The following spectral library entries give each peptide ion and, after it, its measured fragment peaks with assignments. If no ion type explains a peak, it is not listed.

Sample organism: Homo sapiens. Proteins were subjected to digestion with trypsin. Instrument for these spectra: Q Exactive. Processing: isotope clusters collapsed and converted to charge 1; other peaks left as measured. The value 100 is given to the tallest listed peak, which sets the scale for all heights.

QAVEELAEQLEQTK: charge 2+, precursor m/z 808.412
147.112 10 y1
172.107 29 a2
182.091 22 b2-H2O
200.103 52 b2
229.118 22 int. VE
241.080 5 int. EE-H2O
243.133 5 int. EL
248.160 20 y2
258.108 7 int. EQ
259.092 28 int. EE
281.160 8 b3-H2O
282.143 32 b3-NH3
299.171 44 b3
329.143 7 int. AEQ
354.165 7 int. EEL-H2O
358.161 20 int. VEE
358.207 9 y3-H2O
359.192 10 y3-NH3
372.174 6 int. EEL
376.219 23 y3
410.200 10 b4-H2O
411.187 28 b4-NH3
428.211 6 b4
487.250 6 y4-H2O
505.259 24 y4
539.238 7 b5-H2O
540.231 28 b5-NH3
618.344 24 y5
652.324 7 b6-H2O
723.363 6 b7-H2O
724.355 10 b7-NH3
746.400 36 y6
857.434 19 y7-H2O
875.446 100 y7
929.450 6 y8-NH3
946.481 100 y8
1059.561 67 y9
1188.608 52 y10
1222.595 7 b11-H2O
1317.652 99 y11
1416.714 66 y12
1487.752 11 y13
Estimated probability: 99%

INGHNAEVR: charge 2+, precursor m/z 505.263
175.119 38 y1
274.187 74 y2
363.189 68 y6 2+
391.695 35 y7 2+
474.267 24 y4
496.748 26 prec-NH3 2+
588.308 95 y5
725.377 32 y6
782.389 63 y7
896.430 100 y8
1009.522 53 prec
Estimated probability: 99%

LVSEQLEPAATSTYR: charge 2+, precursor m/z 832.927
185.164 12 a2
213.159 9 b2
215.139 2 int. LE-CO
217.081 9 int. SE
242.148 2 int. QL
243.134 3 int. LE
258.108 2 int. EQ
282.180 2 b3-H2O
300.193 2 b3
345.139 15 int. SEQ
371.191 2 int. EQL
458.224 6 int. SEQL
529.262 4 int. PAATST
627.305 2 y5
698.350 3 y6
866.434 100 y8
977.459 2 y9-H2O
995.477 46 y9
1108.559 30 y10
1219.601 2 y11-NH3
1236.616 13 y11
1365.674 3 y12
1452.707 13 y13
Estimated probability: 99%